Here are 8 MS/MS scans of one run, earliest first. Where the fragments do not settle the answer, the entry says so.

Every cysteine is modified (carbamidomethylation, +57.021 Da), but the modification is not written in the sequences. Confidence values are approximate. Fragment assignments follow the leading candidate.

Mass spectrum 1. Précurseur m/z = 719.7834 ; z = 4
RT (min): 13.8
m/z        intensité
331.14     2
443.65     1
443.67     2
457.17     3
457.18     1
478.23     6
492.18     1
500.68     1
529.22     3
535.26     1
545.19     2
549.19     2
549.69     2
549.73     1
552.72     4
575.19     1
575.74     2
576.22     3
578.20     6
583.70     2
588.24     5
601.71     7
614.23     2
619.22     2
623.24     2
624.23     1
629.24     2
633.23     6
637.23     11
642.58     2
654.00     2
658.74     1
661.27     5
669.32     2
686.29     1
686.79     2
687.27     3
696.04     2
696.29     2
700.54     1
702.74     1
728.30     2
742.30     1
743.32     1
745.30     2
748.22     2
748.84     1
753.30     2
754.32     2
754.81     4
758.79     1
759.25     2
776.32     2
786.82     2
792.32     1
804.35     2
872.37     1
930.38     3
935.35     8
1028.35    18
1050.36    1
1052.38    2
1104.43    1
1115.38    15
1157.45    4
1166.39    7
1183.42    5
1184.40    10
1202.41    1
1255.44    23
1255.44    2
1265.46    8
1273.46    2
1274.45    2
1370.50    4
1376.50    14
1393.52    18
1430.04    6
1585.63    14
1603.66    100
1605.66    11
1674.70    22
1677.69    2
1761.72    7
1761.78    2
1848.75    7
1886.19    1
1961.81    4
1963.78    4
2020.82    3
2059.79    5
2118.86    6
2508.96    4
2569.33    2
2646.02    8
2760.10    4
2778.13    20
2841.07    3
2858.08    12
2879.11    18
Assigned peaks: 1603.66 y13, 1255.44 b12-18, 1674.70 y14, 1028.35 b9, 1393.52 y11, 1115.38 b10, 1585.63 y13-18, 1376.50 y11-17, 637.23 b12(2+), 1184.40 b11-18, 1265.46 y10, 935.35 y7, 2646.02 y23, 1761.72 y15, 1848.75 y16, 601.71 b11(2+), 633.23 y10(2+), 478.23 y4, 661.27 b6-98, 588.24 b12-98(2+), 2508.96 y22, 1370.50 b13, 1963.78 y17, 552.72 b11-98(2+), 457.17 b8(2+), 2020.82 y18, 930.38 b9-98, 576.22 y9(2+), 1274.45 b12 iso1, 331.14 b6-98(2+), 549.19 b10-18(2+), 1273.46 b12, 669.32 internal-PIQNTD, 759.25 b6, 745.30 y12-17(2+), 872.37 y15-18(2+), 624.23 y10-18(2+), 1104.43 b11-98, 1050.36 y8, 742.30 b14(2+), 1202.41 b11
Peptide candidates: {"TEHSHS(ph)PGDSSAPIQNTDCCHSSER": "55%", "TEHS(ph)HSPGDSSAPIQNTDCCHSSER": "40%"}
The doubt is over which residue is modified.

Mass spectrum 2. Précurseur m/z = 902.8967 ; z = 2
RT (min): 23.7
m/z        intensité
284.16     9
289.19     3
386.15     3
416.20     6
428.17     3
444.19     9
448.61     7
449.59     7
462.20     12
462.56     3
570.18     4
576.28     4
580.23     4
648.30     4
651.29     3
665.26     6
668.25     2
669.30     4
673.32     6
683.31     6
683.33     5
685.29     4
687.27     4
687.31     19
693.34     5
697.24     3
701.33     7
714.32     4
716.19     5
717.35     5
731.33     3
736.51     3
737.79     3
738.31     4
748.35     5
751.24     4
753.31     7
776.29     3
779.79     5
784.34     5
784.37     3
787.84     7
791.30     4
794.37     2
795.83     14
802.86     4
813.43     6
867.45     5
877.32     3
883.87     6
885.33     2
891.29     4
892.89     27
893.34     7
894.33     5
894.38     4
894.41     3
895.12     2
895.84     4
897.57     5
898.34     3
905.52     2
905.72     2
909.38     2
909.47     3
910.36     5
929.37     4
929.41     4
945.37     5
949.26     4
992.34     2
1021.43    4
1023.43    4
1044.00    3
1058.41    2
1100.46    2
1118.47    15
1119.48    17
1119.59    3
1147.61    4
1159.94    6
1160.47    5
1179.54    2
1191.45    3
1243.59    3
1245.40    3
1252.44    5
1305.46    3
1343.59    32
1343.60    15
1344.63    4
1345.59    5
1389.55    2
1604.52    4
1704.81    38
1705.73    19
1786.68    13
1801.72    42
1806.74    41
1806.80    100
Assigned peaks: 1343.59 y11, 687.31 b6, 1119.48 y9 iso1, 1118.47 y9, 795.83 y13(2+), 462.20 b4, 444.19 b4-18, 284.16 b3-18, 665.26 y5, 669.30 b6-18, 894.38 p-17(2+), 1021.43 y8, 784.37 b7, 776.29 y6-18, 1100.46 y9-18
Peptide candidates: {"LTSCPQPLNETSY(ph)SK": "80%"}

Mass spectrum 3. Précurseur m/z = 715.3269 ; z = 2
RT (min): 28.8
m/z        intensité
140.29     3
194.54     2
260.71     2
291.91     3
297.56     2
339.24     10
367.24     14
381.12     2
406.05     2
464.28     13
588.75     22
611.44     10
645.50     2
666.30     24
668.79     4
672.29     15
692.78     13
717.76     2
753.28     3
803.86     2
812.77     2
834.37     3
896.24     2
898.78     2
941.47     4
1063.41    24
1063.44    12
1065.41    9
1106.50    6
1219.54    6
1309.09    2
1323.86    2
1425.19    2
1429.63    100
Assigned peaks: 1429.63 p, 1063.41 y8, 588.75 y9(2+), 367.24 b4, 464.28 b5, 339.24 a4, 1219.54 b11-64
Peptide candidates: {"VPGLPM(ox)SDQY(ph)VK": "80%", "VPGLPM(ox)S(ph)DQYVK": "10%"}
The doubt is over which residue is modified.

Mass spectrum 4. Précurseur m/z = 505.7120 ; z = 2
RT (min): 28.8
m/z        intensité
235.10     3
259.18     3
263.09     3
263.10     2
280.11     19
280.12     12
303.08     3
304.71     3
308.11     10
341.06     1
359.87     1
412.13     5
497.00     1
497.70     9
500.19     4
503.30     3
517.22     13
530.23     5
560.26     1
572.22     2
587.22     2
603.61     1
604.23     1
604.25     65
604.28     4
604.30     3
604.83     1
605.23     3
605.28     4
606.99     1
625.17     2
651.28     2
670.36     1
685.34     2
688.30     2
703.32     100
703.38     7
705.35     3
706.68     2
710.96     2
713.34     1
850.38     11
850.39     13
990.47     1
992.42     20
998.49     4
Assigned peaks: 703.32 y5, 604.25 y4, 280.11 a2, 850.39 y6, 517.22 y3, 308.11 b2, 500.19 y3-17, 587.22 y4-17
Peptide candidates: {"CFVSY(ph)VR": "99%"}

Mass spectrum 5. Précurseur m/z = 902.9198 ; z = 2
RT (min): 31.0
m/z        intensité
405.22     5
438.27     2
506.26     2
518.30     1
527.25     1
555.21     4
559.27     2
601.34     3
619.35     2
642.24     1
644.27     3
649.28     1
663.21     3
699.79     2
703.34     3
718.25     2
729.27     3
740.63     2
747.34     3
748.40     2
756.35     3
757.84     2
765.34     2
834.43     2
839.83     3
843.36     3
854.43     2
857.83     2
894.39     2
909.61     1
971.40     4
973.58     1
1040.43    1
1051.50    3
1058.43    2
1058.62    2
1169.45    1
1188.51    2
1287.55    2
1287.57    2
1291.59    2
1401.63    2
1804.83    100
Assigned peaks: 1804.83 p, 405.22 b3, 971.40 y7, 555.21 y3, 601.34 b5-18, 644.27 y10(2+), 729.27 y5, 894.39 p-17(2+), 1058.43 y8, 619.35 b5, 1287.55 y10, 834.43 b7, 518.30 b4, 1169.45 y9-17, 642.24 y4, 1040.43 y8-18
Peptide candidates: {"YLQLTQSELSSY(ph)HR": "99%"}

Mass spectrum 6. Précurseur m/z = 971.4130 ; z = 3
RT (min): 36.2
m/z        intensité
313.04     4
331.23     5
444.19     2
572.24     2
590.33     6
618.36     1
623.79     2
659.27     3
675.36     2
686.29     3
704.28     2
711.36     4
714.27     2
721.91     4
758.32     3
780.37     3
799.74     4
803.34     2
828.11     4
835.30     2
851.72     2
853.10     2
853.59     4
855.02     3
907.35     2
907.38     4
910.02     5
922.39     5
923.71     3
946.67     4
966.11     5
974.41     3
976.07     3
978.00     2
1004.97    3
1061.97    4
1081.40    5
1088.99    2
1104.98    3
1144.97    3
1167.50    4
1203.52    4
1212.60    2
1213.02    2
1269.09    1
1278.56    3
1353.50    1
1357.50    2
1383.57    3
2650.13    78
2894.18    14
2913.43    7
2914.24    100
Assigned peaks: 2650.13 y23, 590.33 y11(2+), 922.39 y24(3+), 331.23 y3, 1203.52 y21-18(2+), 1104.98 y19(2+), 1383.57 b24(2+), 686.29 b6-18, 780.37 y13(2+), 572.24 b5-18, 704.28 b6, 1353.50 b12
Peptide candidates: {"FDPETNSDDACTY(ph)HPGVPVFHDALK": "90%"}

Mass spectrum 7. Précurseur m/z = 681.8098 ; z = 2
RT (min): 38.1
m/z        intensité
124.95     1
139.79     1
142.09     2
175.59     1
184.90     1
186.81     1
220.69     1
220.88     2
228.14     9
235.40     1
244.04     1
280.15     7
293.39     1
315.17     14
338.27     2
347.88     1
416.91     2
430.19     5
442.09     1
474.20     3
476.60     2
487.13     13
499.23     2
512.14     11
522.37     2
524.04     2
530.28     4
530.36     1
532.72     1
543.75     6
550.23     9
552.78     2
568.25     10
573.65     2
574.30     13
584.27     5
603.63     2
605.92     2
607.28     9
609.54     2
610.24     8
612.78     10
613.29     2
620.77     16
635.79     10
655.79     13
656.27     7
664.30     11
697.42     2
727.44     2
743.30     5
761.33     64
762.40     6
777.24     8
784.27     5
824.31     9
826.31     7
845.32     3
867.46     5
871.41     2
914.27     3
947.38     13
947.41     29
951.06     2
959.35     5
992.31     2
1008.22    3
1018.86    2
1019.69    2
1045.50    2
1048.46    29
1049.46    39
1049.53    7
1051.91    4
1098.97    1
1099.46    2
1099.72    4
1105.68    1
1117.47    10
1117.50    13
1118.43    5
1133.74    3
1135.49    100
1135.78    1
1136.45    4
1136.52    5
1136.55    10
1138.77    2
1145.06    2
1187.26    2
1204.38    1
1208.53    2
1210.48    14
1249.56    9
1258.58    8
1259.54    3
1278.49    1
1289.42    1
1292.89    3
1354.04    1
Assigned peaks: 1135.49 y8, 761.33 y5, 947.41 y6, 1048.46 y7, 315.17 b3, 1117.47 y8-18, 568.25 y8(2+), 743.30 y5-18, 845.32 b6, 474.20 y6(2+)
Peptide candidates: {"NLSTWY(ph)TELR": "99%"}

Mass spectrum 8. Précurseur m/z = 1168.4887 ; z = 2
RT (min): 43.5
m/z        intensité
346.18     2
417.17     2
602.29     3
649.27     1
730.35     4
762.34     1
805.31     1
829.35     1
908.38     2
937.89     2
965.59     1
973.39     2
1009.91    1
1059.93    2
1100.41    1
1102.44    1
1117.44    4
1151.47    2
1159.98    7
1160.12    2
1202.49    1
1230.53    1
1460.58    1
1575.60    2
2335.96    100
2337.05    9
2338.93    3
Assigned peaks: 2335.96 p, 1159.98 p-17(2+), 730.35 y7, 1117.44 y10, 602.29 y6, 973.39 y8, 346.18 y3, 1100.41 y10-17, 1460.58 y13, 649.27 b5, 1230.53 y11, 762.34 b6, 1202.49 b10-17
Peptide candidates: {"AFEDWLNDDLGSY(ph)QGAQGNR": "85%"}

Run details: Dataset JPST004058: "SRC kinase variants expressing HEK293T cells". Sample origin: Homo sapiens. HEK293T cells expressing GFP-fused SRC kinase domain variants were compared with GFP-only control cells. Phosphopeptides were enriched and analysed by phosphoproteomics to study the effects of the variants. The sample: strain: HEK293T; material: cell lysate; extract: TiO2 phosphopeptide enrichment. Digestion of the proteins employed trypsin.